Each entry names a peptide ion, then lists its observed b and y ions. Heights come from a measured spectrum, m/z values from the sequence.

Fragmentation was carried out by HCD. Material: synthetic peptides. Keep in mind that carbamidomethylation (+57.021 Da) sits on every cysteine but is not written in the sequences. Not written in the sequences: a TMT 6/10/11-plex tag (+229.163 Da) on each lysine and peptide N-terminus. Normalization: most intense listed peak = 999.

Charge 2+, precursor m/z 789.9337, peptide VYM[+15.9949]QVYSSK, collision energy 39
<pre>
329.239|999 b1
376.276|370 y1
463.308|380 y2
492.302|500 b2
550.340|450 y3
639.337|70 b3
713.403|509 y4
767.396|90 b4
812.472|190 y5
866.464|90 b5
940.530|110 y6
1029.528|30 b6
</pre>

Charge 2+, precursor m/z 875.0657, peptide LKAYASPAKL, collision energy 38
<pre>
343.254|370 b1
489.360|360 y2
503.328|60 b5(2+)
546.845|160 b6(2+)
560.397|40 y3
630.889|50 b8(2+)
657.450|999 y4
700.512|649 b2
703.942|370 y9(2+)
744.482|529 y5
771.549|529 b3
809.518|699 b9(2+)
815.519|340 y6
934.613|500 b4
978.582|290 y7
1005.650|500 b5
1049.619|300 y8
1092.682|629 b6
1260.772|150 b8
1406.877|150 y9
</pre>

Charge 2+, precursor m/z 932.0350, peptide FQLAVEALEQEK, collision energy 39
<pre>
376.276|519 y1
377.239|559 b1
505.297|999 b2
618.381|579 b3
633.377|320 y3
689.418|779 b4
762.419|240 y4
788.487|390 b5
875.504|180 y5
917.529|430 b6
946.541|280 y6
988.567|320 b7
1075.583|230 y7
1101.651|140 b8
1174.652|170 y8
1230.693|120 b9
1245.689|200 y9
1358.773|150 y10
1486.831|60 y11
1487.794|60 b11
</pre>

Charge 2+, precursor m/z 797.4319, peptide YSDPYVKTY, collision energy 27
<pre>
393.234|90 b1
480.266|50 b2
595.292|989 b3
640.387|110 y3
656.371|200 b7(2+)
692.345|10 b4
706.895|150 b8(2+)
739.455|40 y4
855.409|40 b5
902.518|20 y5
954.477|80 b6
999.571|999 y6
1114.598|50 y7
1201.630|110 y8
</pre>

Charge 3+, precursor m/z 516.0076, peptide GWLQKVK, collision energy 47
<pre>
287.192|869 b1
376.276|999 y1
416.805|70 y3(2+)
473.271|999 b2
475.344|569 y2
480.834|120 y4(2+)
536.339|140 b5(2+)
537.376|150 y5(2+)
586.355|559 b3
630.416|60 y6(2+)
714.414|410 b4
832.602|40 y3
960.661|40 y4
</pre>

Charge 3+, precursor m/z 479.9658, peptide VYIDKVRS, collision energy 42
<pre>
106.050|50 y1
262.151|100 y2
329.239|829 b1
359.742|659 y4(2+)
361.219|120 y3
473.798|50 y6(2+)
492.302|999 b2
539.339|799 b5(2+)
555.329|350 y7(2+)
588.873|220 b6(2+)
605.386|350 b3
720.413|729 b4
833.504|60 y5
946.588|70 y6
1109.652|170 y7
</pre>

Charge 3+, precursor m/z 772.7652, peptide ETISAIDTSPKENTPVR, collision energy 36
<pre>
175.119|289 y1
359.213|237 b1
371.240|105 y3
460.260|210 b2
472.288|53 y4
573.345|210 b3
585.346|315 y8(2+)
586.331|184 y5
628.862|105 y9(2+)
660.377|237 b4
679.385|999 y10(2+)
715.373|53 y6
731.414|394 b5
736.899|79 y11(2+)
793.441|53 y12(2+)
801.461|53 b11(2+)
828.960|53 y13(2+)
844.498|158 b6
865.982|105 b12(2+)
872.476|158 y14(2+)
923.004|79 b13(2+)
929.018|79 y15(2+)
959.525|683 b7
973.528|105 b14(2+)
979.541|158 y16(2+)
1060.572|53 b8
1071.588|184 b16(2+)
1147.604|53 b9
1169.684|210 y8
1256.716|79 y9
1357.764|79 y10
1472.791|105 y11
1585.875|53 y12
1743.944|26 y14
</pre>

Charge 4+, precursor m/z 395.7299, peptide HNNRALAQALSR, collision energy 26
<pre>
175.119|130 y1
184.118|40 b1(2+)
188.121|30 y3(2+)
223.640|20 y4(2+)
241.140|10 b2(2+)
251.144|30 b4(3+)
262.151|509 y2
274.823|110 b5(3+)
298.161|10 b3(2+)
312.517|160 b6(3+)
336.196|180 b7(3+)
367.229|50 b1
375.235|509 y3
378.883|90 b8(3+)
402.562|10 b9(3+)
411.730|190 b5(2+)
446.272|599 y4
468.272|539 b6(2+)
469.267|60 b11(3+)
503.791|999 b7(2+)
550.320|10 y10(2+)
567.820|659 b8(2+)
574.331|70 y5
595.315|80 b3
603.339|240 b9(2+)
645.368|10 y6
1006.574|10 b7
</pre>

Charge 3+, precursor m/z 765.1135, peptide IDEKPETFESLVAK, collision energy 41
<pre>
343.254|290 b1
376.276|709 y1
447.313|999 y2
458.281|869 b2
472.794|270 b4(2+)
521.321|50 b5(2+)
546.381|569 y3
585.842|430 b6(2+)
587.324|420 b3
626.853|20 y9(2+)
636.366|270 b7(2+)
659.465|200 y4
709.900|220 b8(2+)
746.497|360 y5
774.422|559 b9(2+)
817.938|569 b10(2+)
854.008|60 y11(2+)
874.480|120 b11(2+)
875.540|150 y6
918.530|60 y12(2+)
924.014|50 b12(2+)
944.582|120 b4
959.532|20 b13(2+)
976.043|30 y13(2+)
1022.608|90 y7
1123.656|80 y8
1170.677|30 b6
1252.699|30 y9
1271.725|20 b7
1349.751|190 y10
1418.793|10 b8
1547.836|30 b9
1634.868|10 b10
</pre>

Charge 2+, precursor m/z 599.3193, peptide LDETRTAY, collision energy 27
<pre>
182.081|338 y1
253.118|92 y2
343.254|184 b1
422.740|400 b5(2+)
458.281|661 b2
473.264|215 b6(2+)
508.782|446 b7(2+)
587.324|968 b3
611.315|999 y5
740.357|676 y6
855.384|338 y7
</pre>

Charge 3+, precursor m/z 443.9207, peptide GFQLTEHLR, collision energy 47
<pre>
175.119|749 y1
213.135|130 y3(2+)
287.192|999 b1
288.203|360 y2
425.262|250 y3
434.260|779 b2
554.305|90 y4
562.319|300 b3
655.352|80 y5
675.403|20 b4
768.436|20 y6
</pre>